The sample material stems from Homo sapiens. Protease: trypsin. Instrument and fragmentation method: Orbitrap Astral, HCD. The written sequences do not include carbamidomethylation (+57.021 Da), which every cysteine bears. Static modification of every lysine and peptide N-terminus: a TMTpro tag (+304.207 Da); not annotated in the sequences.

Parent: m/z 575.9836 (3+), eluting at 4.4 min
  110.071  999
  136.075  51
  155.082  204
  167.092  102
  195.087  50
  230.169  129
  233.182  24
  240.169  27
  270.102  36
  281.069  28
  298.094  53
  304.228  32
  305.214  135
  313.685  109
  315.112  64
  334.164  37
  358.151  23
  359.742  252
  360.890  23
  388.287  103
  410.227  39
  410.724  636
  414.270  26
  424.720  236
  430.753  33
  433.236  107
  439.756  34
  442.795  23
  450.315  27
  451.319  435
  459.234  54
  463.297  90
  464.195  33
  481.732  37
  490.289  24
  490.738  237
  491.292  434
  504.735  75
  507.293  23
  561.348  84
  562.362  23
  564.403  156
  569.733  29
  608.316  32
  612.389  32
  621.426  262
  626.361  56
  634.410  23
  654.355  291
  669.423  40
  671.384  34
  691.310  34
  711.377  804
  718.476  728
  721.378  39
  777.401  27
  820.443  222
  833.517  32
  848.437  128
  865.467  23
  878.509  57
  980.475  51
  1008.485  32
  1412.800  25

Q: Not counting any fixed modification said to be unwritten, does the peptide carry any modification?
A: Nope.

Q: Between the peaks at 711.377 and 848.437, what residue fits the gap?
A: The spacing of 137.060 matches histidine (H), whose residue mass is 137.059.

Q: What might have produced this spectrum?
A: WYGHCPGLK
Estimated probability: 99%

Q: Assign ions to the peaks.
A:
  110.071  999 Imm-H
  136.075  51 Imm-Y
  155.082  204 int PG
  167.092  102 int GH-CO
  195.087  50 int GH
  230.169  129 none
  233.182  24 none
  240.169  27 none
  270.102  36 int HC-CO
  281.069  28 none
  298.094  53 int HC
  304.228  32 none
  305.214  135 intact tag
  313.685  109 none
  315.112  64 int CPG
  334.164  37 none
  358.151  23 int YGH
  359.742  252 y4++
  360.890  23 none
  388.287  103 none
  410.227  39 none
  410.724  636 none
  414.270  26 none
  424.720  236 b4++
  430.753  33 none
  433.236  107 none
  439.756  34 y5++
  442.795  23 none
  450.315  27 none
  451.319  435 y1+
  459.234  54 none
  463.297  90 a1+
  464.195  33 none
  481.732  37 none
  490.289  24 none
  490.738  237 none
  491.292  434 b1+
  504.735  75 b5++
  507.293  23 none
  561.348  84 none
  562.362  23 none
  564.403  156 y2+
  569.733  29 none
  608.316  32 none
  612.389  32 none
  621.426  262 y3+
  626.361  56 a2+
  634.410  23 none
  654.355  291 b2+
  669.423  40 none
  671.384  34 none
  691.310  34 none
  711.377  804 b3+
  718.476  728 y4+
  721.378  39 none
  777.401  27 none
  820.443  222 a4+
  833.517  32 none
  848.437  128 b4+
  865.467  23 none
  878.509  57 y5+
  980.475  51 none
  1008.485  32 none
  1412.800  25 none

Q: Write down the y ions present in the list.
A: y1, y2, y3, y4 and y5.

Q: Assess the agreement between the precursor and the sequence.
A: By calculation the m/z is 575.9845, which means an error of -1.6 ppm.

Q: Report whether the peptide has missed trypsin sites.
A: Missed sites: 0.